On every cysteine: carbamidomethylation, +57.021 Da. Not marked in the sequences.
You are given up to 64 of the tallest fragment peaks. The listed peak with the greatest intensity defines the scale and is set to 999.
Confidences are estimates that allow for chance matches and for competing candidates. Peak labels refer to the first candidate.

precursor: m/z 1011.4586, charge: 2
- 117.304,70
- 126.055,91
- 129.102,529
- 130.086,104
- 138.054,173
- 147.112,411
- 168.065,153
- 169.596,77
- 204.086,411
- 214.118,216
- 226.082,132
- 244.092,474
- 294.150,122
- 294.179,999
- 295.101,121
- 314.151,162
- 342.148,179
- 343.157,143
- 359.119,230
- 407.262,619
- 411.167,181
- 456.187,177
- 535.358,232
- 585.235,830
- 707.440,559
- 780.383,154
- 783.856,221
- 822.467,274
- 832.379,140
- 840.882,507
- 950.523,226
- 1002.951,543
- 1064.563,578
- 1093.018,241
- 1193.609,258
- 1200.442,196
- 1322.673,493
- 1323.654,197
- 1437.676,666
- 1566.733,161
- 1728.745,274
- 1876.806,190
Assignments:
ion	m/z
y1 +K	147.112
y2 +F	294.179
y3 +I	407.262
y4 +K	535.358
y6 +TA	707.440
y7 +D	822.467
y8 +Q	950.523
y9 +N	1064.563
y10 +E	1193.609
y12 +DE	1437.676
y13 +E	1566.733
y13++	783.856
y14++ +N	840.882
b3 +[Gln->pyro-Glu]-QMV	342.148
b4 +N	456.187
b5 +E	585.235
b10	1200.442
b15	1728.745
y1-H2O	129.102
y1-NH3	130.086
y14-NH3++	832.379
a3	314.151
p-NH3++	1002.951
int. VN	214.118
int. NE-H2O	226.082
int. NE	244.092
int. VNE	343.157
int. NED	359.119
Putative IDs: {"[Gln->pyro-Glu]-QMVNEDEENQDTAKIFK": "99%"}
Bond coverage: 12 of 16
Source protein: Nexilin (NEXN, Q0ZGT2)
Measured neutral mass: 2020.903 Da

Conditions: This sample is of Homo sapiens origin. The digestion used trypsin. The fragmentation method was HCD.